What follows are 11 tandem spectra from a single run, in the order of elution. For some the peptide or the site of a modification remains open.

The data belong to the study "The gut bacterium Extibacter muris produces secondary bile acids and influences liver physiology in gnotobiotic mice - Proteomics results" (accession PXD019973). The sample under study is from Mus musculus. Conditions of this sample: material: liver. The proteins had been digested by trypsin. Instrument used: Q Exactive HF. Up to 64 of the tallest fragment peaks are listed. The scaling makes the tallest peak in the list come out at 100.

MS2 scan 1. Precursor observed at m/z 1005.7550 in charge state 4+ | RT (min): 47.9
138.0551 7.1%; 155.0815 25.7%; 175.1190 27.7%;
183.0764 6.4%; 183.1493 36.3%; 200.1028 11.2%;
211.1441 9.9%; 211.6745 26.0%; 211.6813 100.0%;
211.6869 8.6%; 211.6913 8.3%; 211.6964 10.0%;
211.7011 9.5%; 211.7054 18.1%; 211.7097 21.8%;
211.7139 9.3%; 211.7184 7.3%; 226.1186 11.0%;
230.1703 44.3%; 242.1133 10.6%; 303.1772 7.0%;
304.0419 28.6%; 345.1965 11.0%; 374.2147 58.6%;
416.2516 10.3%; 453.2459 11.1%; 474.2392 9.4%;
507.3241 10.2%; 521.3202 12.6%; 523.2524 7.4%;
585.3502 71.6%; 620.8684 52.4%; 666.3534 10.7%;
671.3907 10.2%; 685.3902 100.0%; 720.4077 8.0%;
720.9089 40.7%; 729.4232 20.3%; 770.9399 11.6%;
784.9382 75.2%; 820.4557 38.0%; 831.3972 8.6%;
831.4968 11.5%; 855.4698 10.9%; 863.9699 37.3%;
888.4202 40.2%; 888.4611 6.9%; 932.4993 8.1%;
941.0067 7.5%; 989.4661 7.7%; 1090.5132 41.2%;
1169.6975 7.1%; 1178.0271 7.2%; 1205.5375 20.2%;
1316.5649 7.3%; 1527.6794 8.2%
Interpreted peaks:
- 175.1190: y(1)+ +R
- 303.1772: y(2)+ +Q
- 374.2147: y(3)+ +A
- 831.3972: y(8)+
- 888.4202: y(9)+ +G
- 989.4661: y(10)+ +T
- 1090.5132: y(11)+ +T
- 1205.5375: y(12)+ +D
- 1527.6794: y(15)+ +GHQ
- 345.1965: b(1)+ +[+229.1629]-D
- 474.2392: b(2)+ +E
- 831.4968: b(3)+ +K[+229.1629]
- 416.2516: b(3)++
- 521.3202: b(5)++ +PI
- 1169.6975: b(6)+ +Q
- 585.3502: b(6)++
- 620.8684: b(7)++ +A
- 685.3902: b(8)++ +E
- 720.9089: b(9)++ +A
- 784.9382: b(10)++ +Q
- 820.4557: b(11)++ +A
- 863.9699: b(12)++ +S
- 941.0067: b(14)++ +PG
- 1316.5649: y(13)-NH3+
- 932.4993: b(14)-NH3++
- 155.0815: PG internal
- 183.1493: PI-CO internal
- 200.1028: QA internal
- 211.1441: PI internal
- 226.1186: PGA internal
- 242.1133: SPG internal
- 453.2459: PINQ internal
- 230.1703: intact tag
Putative peptide: [+229.1629]-DEK[+229.1629]PIQAEAQASPGAPINQSGHQDTTGPGSTDAQR via the M+2 peak (very likely, 95%)
Chemical formula: C161[13C]8H271N49[15N]2O62; Calculated monoisotopic mass: 4016.9830 Da

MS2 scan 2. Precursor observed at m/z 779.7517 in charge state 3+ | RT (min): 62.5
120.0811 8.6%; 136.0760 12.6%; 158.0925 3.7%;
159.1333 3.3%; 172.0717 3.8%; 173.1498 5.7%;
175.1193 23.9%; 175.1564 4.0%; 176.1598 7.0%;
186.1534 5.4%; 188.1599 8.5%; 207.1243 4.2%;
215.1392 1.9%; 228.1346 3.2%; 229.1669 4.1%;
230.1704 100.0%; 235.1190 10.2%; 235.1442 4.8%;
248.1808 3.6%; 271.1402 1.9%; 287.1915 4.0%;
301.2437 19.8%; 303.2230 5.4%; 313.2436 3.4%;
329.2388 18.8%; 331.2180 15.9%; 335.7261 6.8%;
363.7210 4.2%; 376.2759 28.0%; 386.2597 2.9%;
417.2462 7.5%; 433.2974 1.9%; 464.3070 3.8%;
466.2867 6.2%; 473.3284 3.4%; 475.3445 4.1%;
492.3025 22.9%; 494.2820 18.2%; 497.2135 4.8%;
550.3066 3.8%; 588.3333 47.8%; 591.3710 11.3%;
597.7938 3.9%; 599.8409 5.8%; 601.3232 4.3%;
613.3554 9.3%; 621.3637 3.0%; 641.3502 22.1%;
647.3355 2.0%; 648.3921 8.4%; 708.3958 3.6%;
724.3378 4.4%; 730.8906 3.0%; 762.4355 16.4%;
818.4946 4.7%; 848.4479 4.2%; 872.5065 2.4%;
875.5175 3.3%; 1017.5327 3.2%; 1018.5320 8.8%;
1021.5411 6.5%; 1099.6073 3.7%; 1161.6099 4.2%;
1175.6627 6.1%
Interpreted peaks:
- 433.2974: y(2)+ +K[+229.1629]G
- 818.4946: y(6)+
- 875.5175: y(7)+ +G
- 1099.6073: y(9)+ +SH
- 550.3066: y(9)++
- 599.8409: y(10)++ +V
- 730.8906: y(12)++ +FD
- 331.2180: b(1)+ +[+229.1629]-T
- 494.2820: b(2)+ +Y
- 641.3502: b(3)+ +F
- 303.2230: a(1)+
- 466.2867: a(2)+
- 613.3554: a(3)+
- 497.2135: PHFD internal
- 120.0811: Imm-F
- 136.0760: Imm-Y
- 230.1704: intact tag
Putative peptide: [+229.1629]-TYFPHFDVSHGSAQVK[+229.1629]G via the M+2 peak (near certain, 99%)
Chemical formula: C102[13C]8H161N25[15N]2O29; Calculated monoisotopic mass: 2334.2163 Da

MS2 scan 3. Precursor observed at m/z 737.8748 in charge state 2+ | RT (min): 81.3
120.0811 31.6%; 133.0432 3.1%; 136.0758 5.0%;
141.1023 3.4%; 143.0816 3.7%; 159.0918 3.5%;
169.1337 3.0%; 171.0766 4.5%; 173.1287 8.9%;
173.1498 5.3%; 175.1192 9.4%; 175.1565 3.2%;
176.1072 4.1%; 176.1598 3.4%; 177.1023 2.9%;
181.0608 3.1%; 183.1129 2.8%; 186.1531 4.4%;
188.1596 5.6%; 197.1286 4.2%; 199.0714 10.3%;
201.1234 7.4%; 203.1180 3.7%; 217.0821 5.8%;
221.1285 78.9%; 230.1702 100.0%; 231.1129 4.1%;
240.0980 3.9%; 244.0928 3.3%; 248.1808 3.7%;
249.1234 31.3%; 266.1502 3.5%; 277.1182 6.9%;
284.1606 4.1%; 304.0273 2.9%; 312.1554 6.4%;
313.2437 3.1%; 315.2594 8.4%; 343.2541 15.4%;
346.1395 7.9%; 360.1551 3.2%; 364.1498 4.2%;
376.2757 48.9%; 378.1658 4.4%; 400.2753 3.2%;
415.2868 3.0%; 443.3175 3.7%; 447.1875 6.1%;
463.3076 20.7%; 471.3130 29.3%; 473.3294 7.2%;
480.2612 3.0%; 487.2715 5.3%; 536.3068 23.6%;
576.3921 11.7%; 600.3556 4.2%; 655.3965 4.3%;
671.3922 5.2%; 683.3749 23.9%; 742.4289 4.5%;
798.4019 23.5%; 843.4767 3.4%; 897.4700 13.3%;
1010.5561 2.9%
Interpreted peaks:
- 376.2757: y(1)+ +K[+229.1629]
- 536.3068: y(2)+ +C[+57.0215]
- 683.3749: y(3)+ +F
- 798.4019: y(4)+ +D
- 897.4700: y(5)+ +V
- 1010.5561: y(6)+ +L
- 249.1234: b(2)+ +TF
- 378.1658: b(3)+ +E
- 231.1129: b(2)-H2O+
- 360.1551: b(3)-H2O+
- 447.1875: b(4)-H2O+
- 221.1285: a(2)+
- 173.1287: SL-CO internal
- 183.1129: SL-H2O internal
- 199.0714: ES-H2O internal
- 201.1234: SL internal
- 217.0821: ES internal
- 277.1182: FE internal
- 346.1395: FES-H2O internal
- 364.1498: FES internal
- 120.0811: Imm-F
- 133.0432: Imm-C(cam)
- 230.1702: intact tag
Putative peptide: TFESLVDFC[+57.0215]K[+229.1629] (near certain, 99%)
Chemical formula: C64[13C]4H104N13[15N]O20S; Calculated monoisotopic mass: 1473.7377 Da; Error: -1.8 ppm

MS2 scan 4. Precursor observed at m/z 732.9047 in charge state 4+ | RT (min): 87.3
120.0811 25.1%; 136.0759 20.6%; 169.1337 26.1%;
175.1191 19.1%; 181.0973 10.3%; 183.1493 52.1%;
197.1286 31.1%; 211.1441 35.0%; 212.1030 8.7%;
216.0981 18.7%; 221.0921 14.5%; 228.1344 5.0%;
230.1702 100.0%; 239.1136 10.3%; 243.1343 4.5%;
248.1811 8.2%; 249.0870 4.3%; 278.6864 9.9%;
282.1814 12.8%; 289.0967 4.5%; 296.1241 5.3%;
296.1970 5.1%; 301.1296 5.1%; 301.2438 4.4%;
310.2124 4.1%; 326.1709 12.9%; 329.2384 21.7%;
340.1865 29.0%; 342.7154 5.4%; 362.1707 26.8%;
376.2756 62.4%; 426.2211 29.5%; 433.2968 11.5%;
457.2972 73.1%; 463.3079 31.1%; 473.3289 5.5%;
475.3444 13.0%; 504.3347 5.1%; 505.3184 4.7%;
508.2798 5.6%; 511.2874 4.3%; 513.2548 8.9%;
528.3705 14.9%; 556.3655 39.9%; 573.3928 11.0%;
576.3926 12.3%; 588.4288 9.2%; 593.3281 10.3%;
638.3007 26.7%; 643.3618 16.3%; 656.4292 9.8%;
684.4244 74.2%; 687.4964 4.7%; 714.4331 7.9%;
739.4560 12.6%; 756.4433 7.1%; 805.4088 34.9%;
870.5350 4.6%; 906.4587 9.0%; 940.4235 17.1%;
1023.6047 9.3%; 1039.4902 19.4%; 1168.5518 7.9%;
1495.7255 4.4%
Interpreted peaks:
- 175.1191: y(1)+ +R
- 426.2211: y(3)+ +NH
- 638.3007: y(5)+ +PD
- 940.4235: y(8)+ +SSQ
- 1039.4902: y(9)+ +V
- 1495.7255: y(13)+
- 329.2384: b(1)+ +[+229.1629]-V
- 457.2972: b(2)+ +Q
- 556.3655: b(3)+ +V
- 684.4244: b(4)+ +Q
- 1023.6047: b(7)+ +PLE
- 301.2438: a(1)+
- 528.3705: a(3)+
- 656.4292: a(4)+
- 296.1970: PVV internal
- 310.2124: LPV internal
- 340.1865: PLE internal
- 511.2874: PVVTN internal
- 230.1702: intact tag
Putative peptide: [+229.1629]-VQVQPLELPVVTNIQVSSQPDNHR via the M+2 peak (very likely, 90%)
Chemical formula: C125[13C]4H213N36[15N]O40; Calculated monoisotopic mass: 2925.5875 Da

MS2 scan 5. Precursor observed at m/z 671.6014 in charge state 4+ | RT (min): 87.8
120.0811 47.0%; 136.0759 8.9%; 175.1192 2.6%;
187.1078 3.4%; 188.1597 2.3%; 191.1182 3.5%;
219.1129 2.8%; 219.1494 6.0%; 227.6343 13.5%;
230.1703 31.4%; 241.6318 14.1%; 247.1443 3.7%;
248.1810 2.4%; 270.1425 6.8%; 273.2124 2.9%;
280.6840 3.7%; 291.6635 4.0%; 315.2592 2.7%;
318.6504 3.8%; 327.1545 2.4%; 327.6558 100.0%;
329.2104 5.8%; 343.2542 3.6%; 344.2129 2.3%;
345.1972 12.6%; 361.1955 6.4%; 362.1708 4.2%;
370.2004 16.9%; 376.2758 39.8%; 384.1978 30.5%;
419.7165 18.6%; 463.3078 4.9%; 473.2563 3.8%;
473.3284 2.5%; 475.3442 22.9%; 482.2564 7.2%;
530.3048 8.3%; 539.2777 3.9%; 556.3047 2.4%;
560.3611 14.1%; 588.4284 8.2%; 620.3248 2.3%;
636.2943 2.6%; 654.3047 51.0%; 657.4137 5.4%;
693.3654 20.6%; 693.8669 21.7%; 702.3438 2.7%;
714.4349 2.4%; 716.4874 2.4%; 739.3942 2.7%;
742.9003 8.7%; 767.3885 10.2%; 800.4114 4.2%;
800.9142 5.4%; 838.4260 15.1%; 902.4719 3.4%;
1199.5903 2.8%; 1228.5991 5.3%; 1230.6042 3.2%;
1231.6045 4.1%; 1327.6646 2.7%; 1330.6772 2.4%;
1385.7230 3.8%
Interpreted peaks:
- 376.2758: y(1)+ +K[+229.1629]
- 475.3442: y(2)+ +V
- 588.4284: y(3)+ +I
- 716.4874: y(4)+ +Q
- 1385.7230: y(10)+
- 693.3654: y(10)++
- 742.9003: y(11)++ +V
- 800.4114: y(12)++ +D
- 345.1972: b(1)+ +[+229.1629]-D
- 482.2564: b(2)+ +H
- 241.6318: b(2)++
- 539.2777: b(3)+ +G
- 270.1425: b(3)++
- 654.3047: b(4)+ +D
- 327.6558: b(4)++
- 767.3885: b(5)+ +L
- 384.1978: b(5)++
- 838.4260: b(6)+ +A
- 419.7165: b(6)++
- 1199.5903: b(9)+ +FVD
- 636.2943: b(4)-H2O+
- 318.6504: b(4)-H2O++
- 739.3942: a(5)+
- 191.1182: AF-CO internal
- 219.1129: AF internal
- 219.1494: FV-CO internal
- 247.1443: FV internal
- 362.1708: FVD internal
- 120.0811: Imm-F
- 230.1703: intact tag
- 693.8669: y(10)++ isotope
- 800.9142: y(12)++ isotope
Putative peptide: [+229.1629]-DHGDLAFVDVPNDSSFQIVK[+229.1629] + a sodium ion in place of a proton (+21.982 Da) (site open) (very likely, 90%)

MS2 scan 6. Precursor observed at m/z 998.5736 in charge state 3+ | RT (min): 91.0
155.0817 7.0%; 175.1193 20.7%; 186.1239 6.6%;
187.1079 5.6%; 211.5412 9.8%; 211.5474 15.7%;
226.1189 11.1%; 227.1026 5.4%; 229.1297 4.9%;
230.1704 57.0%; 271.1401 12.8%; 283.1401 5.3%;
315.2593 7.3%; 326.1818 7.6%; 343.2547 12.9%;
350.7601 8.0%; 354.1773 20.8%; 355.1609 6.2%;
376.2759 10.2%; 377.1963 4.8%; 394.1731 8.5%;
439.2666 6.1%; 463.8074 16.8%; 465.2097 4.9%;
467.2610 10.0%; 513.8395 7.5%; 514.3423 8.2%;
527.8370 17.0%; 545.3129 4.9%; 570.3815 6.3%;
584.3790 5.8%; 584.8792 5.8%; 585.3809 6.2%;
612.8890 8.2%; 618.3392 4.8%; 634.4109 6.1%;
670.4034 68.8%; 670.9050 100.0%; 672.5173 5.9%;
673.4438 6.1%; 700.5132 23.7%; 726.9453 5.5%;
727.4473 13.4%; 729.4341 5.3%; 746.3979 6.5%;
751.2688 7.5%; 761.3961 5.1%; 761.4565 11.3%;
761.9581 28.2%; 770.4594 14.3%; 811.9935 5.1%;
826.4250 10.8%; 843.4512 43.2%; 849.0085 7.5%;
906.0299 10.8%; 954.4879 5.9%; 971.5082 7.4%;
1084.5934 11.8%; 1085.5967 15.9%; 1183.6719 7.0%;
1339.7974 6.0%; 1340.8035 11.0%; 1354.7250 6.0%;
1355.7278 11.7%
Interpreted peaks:
- 175.1193: y(1)+ +R
- 377.1963: y(3)+ +MA
- 618.3392: y(6)+ +GAI
- 746.3979: y(8)+ +GA
- 843.4512: y(9)+ +P
- 971.5082: y(10)+ +Q
- 1084.5934: y(11)+ +L
- 1183.6719: y(12)+ +V
- 1354.7250: y(14)+ +GN
- 343.2547: b(1)+ +[+229.1629]-L
- 700.5132: b(2)+ +K[+229.1629]
- 350.7601: b(2)++
- 463.8074: b(4)++ +PE
- 527.8370: b(5)++ +Q
- 584.3790: b(6)++ +L
- 612.8890: b(7)++ +G
- 1339.7974: b(8)+ +D
- 670.4034: b(8)++
- 726.9453: b(9)++ +I
- 770.4594: b(10)++ +S
- 229.1297: y(2)-NH3+
- 826.4250: y(9)-NH3+
- 954.4879: y(10)-NH3+
- 761.4565: b(10)-H2O++
- 315.2593: a(1)+
- 672.5173: a(2)+
- 155.0817: PG internal
- 187.1079: SV internal
- 226.1189: QP internal
- 227.1026: PE internal
- 271.1401: VGN internal
- 283.1401: QPG internal
- 354.1773: QPGA internal
- 355.1609: PEQ internal
- 467.2610: PGAGAI internal
- 230.1704: intact tag
- 584.8792: b(6)++ isotope
- 585.3809: b(6)++ 2nd isotope
- 670.9050: b(8)++ isotope
- 727.4473: b(9)++ isotope
- 761.9581: b(10)-H2O++ isotope
- 1085.5967: y(11)+ isotope
- 1340.8035: b(8)+ isotope
- 1355.7278: y(14)+ isotope
Putative peptide: [+229.1629]-LK[+229.1629]PEQLGDISVGNVLQPGAGAIMAR via the M+1 peak (very likely, 90%)
Chemical formula: C126[13C]8H228N34[15N]2O38S; Calculated monoisotopic mass: 2991.6945 Da

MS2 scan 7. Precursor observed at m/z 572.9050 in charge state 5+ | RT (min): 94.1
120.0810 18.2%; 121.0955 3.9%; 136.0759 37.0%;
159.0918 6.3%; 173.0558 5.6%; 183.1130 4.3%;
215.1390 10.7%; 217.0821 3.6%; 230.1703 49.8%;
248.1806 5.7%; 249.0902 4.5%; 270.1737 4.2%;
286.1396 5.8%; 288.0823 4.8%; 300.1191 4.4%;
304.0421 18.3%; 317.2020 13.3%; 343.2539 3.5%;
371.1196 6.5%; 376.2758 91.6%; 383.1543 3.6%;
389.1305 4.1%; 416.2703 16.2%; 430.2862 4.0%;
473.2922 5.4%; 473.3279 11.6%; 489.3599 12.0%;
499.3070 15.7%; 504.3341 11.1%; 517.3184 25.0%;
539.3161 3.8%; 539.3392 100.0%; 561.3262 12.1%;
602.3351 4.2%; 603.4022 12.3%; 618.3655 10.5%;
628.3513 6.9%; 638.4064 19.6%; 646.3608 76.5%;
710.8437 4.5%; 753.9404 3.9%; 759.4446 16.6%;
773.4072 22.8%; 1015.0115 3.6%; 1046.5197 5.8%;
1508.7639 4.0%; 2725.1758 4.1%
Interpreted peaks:
- 376.2758: y(1)+ +K[+229.1629]
- 539.3392: y(2)+ +Y
- 270.1737: y(2)++
- 638.4064: y(3)+ +V
- 317.2020: b(1)+ +[+229.1629]-S
- 416.2703: b(2)+ +V
- 517.3184: b(3)+ +T
- 646.3608: b(4)+ +E
- 759.4446: b(5)+ +L
- 1046.5197: b(8)+ +N[+0.9840]GD
- 499.3070: b(3)-H2O+
- 628.3513: b(4)-H2O+
- 618.3655: a(4)+
- 173.0558: N[+0.9840]G internal
- 215.1390: TI internal
- 217.0821: DT internal
- 249.0902: TM[+15.9949] internal
- 286.1396: LN[+0.9840]G internal
- 288.0823: N[+0.9840]GD internal
- 389.1305: N[+0.9840]GDT internal
- 136.0759: Imm-Y
- 230.1703: intact tag
Putative peptide: [+229.1629]-SVTELN[+0.9840]GDTITNTM[+15.9949]TLGDIVYK[+229.1629] (very likely, 90%)
Chemical formula: C118[13C]8H208N26[15N]2O44S; Calculated monoisotopic mass: 2859.4829 Da; Error: +2.0 ppm

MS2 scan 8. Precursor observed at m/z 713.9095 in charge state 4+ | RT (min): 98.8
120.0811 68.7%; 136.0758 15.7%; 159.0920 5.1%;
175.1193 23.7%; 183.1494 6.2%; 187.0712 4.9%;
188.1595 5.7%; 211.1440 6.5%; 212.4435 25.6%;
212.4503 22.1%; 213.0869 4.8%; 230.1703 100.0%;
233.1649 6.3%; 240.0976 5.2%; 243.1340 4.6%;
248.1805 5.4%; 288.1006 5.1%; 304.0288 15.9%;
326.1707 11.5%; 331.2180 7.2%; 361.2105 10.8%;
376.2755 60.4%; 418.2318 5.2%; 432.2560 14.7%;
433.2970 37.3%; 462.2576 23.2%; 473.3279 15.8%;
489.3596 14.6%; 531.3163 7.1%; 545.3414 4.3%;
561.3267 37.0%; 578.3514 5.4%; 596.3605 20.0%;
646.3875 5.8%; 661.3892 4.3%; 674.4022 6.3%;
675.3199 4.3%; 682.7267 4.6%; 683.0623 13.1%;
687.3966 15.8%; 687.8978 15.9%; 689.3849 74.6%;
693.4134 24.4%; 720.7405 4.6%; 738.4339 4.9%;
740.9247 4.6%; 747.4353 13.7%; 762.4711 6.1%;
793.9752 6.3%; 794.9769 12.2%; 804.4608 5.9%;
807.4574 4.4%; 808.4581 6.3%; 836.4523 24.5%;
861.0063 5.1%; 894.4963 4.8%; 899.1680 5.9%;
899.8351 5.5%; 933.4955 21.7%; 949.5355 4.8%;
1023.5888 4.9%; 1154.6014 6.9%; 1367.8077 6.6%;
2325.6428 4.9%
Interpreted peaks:
- 376.2755: y(1)+ +K[+229.1629]
- 433.2970: y(2)+ +G
- 596.3605: y(3)+ +Y
- 693.4134: y(4)+ +P
- 807.4574: y(5)+ +N
- 1154.6014: y(8)+ +PLD[+21.9819]
- 361.2105: b(1)+ +[+229.1629]-M
- 418.2318: b(2)+ +G
- 531.3163: b(3)+ +L
- 687.3966: b(8)++
- 1023.5888: b(14)++
- 578.3514: y(3)-H2O+
- 136.0758: Imm-Y
- 230.1703: intact tag
- 687.8978: b(8)++ isotope
Putative peptide: [+229.1629]-MGLINK[+229.1629]EEVLLPLDNPYGK[+229.1629] with a sodium ion in place of a proton (+21.982 Da); the site is not settled (very likely, 90%)

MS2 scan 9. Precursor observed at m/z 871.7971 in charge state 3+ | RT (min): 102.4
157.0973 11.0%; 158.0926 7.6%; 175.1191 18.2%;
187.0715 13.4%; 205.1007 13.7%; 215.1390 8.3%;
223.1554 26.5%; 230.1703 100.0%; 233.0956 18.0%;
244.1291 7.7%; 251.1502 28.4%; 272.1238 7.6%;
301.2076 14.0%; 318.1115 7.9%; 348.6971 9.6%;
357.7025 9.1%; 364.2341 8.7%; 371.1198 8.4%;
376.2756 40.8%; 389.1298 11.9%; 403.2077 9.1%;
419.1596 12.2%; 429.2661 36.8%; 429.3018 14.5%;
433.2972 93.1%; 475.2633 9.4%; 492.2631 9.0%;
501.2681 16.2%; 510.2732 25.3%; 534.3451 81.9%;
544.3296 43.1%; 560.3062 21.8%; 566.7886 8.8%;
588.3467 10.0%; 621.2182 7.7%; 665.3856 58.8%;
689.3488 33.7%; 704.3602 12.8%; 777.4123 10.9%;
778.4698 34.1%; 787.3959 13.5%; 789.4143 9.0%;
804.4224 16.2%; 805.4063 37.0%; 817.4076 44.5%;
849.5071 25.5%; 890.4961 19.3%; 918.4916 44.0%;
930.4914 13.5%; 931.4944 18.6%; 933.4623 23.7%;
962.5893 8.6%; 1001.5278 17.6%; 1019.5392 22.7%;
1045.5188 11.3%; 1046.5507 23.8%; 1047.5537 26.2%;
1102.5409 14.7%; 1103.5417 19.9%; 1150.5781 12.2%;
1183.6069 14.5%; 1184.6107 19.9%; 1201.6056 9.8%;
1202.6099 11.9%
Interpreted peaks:
- 376.2756: y(1)+ +K[+229.1629]
- 433.2972: y(2)+ +G
- 534.3451: y(3)+ +T
- 665.3856: y(4)+ +M
- 778.4698: y(5)+ +L
- 849.5071: y(6)+ +A
- 962.5893: y(7)+ +L
- 429.3018: b(2)+ +K[+229.1629]A
- 544.3296: b(3)+ +D
- 704.3602: b(4)+ +C[+57.0215]
- 805.4063: b(5)+ +T
- 403.2077: b(5)++
- 918.4916: b(6)+ +I
- 1019.5392: b(7)+ +T
- 510.2732: b(7)++
- 1150.5781: b(8)+ +M
- 789.4143: y(13)-NH3++
- 787.3959: b(5)-H2O+
- 1001.5278: b(7)-H2O+
- 501.2681: b(7)-H2O++
- 566.7886: b(8)-H2O++
- 777.4123: a(5)+
- 890.4961: a(6)+
- 187.0715: AD internal
- 205.1007: TM-CO internal
- 215.1390: TI internal
- 233.0956: TM internal
- 318.1115: MAD internal
- 389.1298: ADSD internal
- 419.1596: TMAD internal
- 230.1703: intact tag
Putative peptide: K[+229.1629]ADC[+57.0215]TITMADSDLLALMTGK[+229.1629] (near certain, 99%)
Chemical formula: C105[13C]8H195N25[15N]2O36S3; Calculated monoisotopic mass: 2612.3629 Da; Error: +2.5 ppm

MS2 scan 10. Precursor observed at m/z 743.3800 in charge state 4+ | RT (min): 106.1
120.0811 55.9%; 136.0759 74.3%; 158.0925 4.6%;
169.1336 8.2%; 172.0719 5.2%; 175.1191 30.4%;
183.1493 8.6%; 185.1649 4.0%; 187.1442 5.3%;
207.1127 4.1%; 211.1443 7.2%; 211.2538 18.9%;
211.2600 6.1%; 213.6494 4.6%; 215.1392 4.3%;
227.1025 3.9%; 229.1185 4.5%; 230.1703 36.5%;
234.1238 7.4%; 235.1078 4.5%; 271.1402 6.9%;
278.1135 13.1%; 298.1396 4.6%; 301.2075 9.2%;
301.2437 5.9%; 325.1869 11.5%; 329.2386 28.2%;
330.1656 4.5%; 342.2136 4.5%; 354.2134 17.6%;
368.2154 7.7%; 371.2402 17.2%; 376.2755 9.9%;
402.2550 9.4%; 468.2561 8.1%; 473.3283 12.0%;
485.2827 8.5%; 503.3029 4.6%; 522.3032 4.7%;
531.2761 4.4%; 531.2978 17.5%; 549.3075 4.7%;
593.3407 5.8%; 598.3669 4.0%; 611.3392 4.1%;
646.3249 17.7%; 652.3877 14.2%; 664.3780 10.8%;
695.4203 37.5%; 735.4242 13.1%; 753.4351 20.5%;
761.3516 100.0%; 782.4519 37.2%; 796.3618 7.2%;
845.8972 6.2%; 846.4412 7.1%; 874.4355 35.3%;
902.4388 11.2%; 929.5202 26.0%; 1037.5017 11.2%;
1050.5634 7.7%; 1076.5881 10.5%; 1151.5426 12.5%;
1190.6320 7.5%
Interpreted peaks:
- 175.1191: y(1)+ +R
- 522.3032: y(4)+ +YLA
- 593.3407: y(5)+ +A
- 664.3780: y(6)+ +A
- 796.3618: y(15)++
- 845.8972: y(16)++ +V
- 902.4388: y(17)++ +I
- 329.2386: b(1)+ +[+229.1629]-V
- 652.3877: b(4)+ +PPE
- 753.4351: b(5)+ +T
- 158.0925: y(1)-NH3+
- 342.2136: y(3)-NH3+
- 735.4242: b(5)-H2O+
- 1050.5634: b(8)-H2O+
- 301.2437: a(1)+
- 271.1402: VGN internal
- 330.1656: TID internal
- 136.0759: Imm-Y
- 230.1703: intact tag
Putative peptide: [+229.1629]-VPPETIDSVIVGNVMQSSSDAAYLAR, carrying a sodium ion in place of a proton (+21.982 Da) at an undetermined site (toss-up, 40%); or something else (toss-up, 60%)

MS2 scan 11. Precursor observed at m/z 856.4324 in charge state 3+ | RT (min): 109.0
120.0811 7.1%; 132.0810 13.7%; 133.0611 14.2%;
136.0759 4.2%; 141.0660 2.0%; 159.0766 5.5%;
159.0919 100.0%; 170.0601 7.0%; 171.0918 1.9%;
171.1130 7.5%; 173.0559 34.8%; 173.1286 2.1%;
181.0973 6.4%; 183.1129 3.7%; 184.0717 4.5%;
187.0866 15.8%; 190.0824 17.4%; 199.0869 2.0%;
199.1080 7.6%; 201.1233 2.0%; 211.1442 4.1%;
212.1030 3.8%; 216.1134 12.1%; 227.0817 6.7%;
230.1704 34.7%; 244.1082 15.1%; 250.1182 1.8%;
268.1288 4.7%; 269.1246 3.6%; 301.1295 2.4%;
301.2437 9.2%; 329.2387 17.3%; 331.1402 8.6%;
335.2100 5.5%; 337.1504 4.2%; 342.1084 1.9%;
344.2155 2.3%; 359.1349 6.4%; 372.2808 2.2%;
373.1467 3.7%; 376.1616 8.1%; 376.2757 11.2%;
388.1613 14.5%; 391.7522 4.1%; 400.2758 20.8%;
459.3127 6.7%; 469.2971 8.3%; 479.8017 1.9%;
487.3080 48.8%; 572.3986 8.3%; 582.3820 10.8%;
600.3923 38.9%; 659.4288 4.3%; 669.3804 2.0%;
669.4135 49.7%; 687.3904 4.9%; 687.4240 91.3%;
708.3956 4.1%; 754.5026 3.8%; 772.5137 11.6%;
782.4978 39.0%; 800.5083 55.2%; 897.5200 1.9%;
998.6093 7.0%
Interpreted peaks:
- 181.0973: y(3)++ +EGR
- 400.2758: b(2)+ +[+229.1629]-LG
- 600.3923: b(4)+ +IS
- 687.4240: b(5)+ +S
- 800.5083: b(6)+ +L
- 582.3820: b(4)-H2O+
- 669.4135: b(5)-H2O+
- 782.4978: b(6)-H2O+
- 372.2808: a(2)+
- 572.3986: a(4)+
- 659.4288: a(5)+
- 772.5137: a(6)+
- 136.0759: Imm-Y
- 230.1704: intact tag
Putative peptide: [+229.1629]-LGISSLIREAM[+15.9949]SAYN[+0.9840]SHEEGR via the M+1 peak (long shot, 30%); or something else (likely, 70%)